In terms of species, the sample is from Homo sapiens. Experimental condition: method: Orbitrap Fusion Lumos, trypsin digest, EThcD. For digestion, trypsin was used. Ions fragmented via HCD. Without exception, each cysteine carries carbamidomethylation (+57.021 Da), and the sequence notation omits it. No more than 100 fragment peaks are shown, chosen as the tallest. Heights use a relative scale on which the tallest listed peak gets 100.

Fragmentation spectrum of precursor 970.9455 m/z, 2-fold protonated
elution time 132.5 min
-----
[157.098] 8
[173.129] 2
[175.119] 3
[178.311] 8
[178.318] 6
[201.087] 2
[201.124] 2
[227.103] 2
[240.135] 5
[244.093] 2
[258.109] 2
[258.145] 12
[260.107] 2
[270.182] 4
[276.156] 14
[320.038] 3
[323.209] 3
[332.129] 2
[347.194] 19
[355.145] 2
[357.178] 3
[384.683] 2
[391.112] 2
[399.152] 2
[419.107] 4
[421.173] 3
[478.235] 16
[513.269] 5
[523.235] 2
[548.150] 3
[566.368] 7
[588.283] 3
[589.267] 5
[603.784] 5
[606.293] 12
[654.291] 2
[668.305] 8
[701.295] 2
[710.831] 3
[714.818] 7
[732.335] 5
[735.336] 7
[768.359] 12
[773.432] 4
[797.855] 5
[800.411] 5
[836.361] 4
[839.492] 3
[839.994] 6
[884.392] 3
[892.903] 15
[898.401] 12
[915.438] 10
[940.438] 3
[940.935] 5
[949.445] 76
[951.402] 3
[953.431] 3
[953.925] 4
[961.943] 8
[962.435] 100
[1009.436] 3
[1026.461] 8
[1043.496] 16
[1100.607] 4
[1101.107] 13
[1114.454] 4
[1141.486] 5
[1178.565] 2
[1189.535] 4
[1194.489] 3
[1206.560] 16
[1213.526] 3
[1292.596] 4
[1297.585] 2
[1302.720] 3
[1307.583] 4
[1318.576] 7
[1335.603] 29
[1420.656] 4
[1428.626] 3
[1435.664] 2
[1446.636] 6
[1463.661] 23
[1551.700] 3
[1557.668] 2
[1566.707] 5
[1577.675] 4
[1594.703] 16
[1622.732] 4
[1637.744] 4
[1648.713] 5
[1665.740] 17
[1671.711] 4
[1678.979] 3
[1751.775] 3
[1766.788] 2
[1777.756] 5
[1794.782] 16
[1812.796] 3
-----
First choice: [Carbamyl]-ILNEMRDQYEQMAEK [80%]
Explained peaks:
mz,ion
962.435,p-NH3(2+)
1335.603,b10
1463.661,b11
347.194,y3
1665.740,b13
478.235,y4
1594.703,b12
1043.496,b8
1206.560,b9
1794.782,b14
892.903,y14(2+)
276.156,y2
898.401,y7
258.145,y2-H2O
606.293,y5
915.438,b7
961.943,p-H2O(2+)
1026.461,y8
668.305,b10(2+)
157.098,b1
714.818,y11(2+)
735.336,y6
1318.576,b10-NH3
1446.636,b11-NH3
797.855,b12(2+)
1566.707,a12
513.269,b4
603.784,b9(2+)
1648.713,b13-NH3
1141.486,y9
732.335,b11(2+)
1777.756,b14-NH3
800.411,b6
589.267,y5-NH3
1189.535,b9-NH3
836.361,y13(2+)
270.182,b2
1577.675,b12-NH3
1637.744,a13
1671.711,y13
1428.626,y11
884.392,y14-NH3(2+)
421.173,internal-QYE
357.178,internal-LNE
1009.436,y8-NH3
588.283,y5-H2O
1178.565,a9
1557.668,y12
332.129,internal-MAE
201.087,internal-AE
1435.664,a11
244.093,internal-NE
258.109,internal-EQ
260.107,internal-QM
1766.788,y14-H2O
1297.585,y10